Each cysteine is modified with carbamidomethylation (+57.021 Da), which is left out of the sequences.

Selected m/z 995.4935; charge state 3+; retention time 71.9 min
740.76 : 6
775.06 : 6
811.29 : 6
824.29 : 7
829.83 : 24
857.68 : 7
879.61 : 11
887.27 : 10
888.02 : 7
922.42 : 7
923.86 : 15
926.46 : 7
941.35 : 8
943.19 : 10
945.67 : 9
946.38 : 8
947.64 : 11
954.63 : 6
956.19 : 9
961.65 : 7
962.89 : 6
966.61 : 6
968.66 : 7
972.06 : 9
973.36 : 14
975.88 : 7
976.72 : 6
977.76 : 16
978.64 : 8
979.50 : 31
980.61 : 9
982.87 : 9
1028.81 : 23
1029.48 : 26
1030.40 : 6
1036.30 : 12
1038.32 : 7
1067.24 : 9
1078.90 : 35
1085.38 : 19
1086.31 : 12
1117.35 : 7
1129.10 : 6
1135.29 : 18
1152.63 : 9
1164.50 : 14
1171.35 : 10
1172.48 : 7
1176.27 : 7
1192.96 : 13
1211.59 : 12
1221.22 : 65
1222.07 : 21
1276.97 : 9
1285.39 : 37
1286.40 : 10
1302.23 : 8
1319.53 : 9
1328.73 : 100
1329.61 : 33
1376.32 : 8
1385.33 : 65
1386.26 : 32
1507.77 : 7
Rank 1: SQLSQGDLVVAIDGVNTDTMTHLEAQNK
Posterior probability: 0.90
Also possible: none
Formula: C124H206N36O47S
Precursor mass error: +1.0 ppm
Bond coverage: 11 of 27
Peak labels: y15^2+ (829.83); y16^2+ (887.27); y18^2+ (979.50); y19^2+ (1029.48); y20^2+ (1078.90); y21^2+ (1135.29); y22^2+ (1192.96); y23^2+ (1221.22); y24^2+ (1285.39); y25^2+ (1328.73); y26^2+ (1385.33); y26^3+ (923.86); b12 (1211.59); y8-H2O (922.42)

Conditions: The sample was digested using trypsin. The technique used to fragment the peptides was CID. Fragment masses are of low resolution, good to about 0.5 m/z.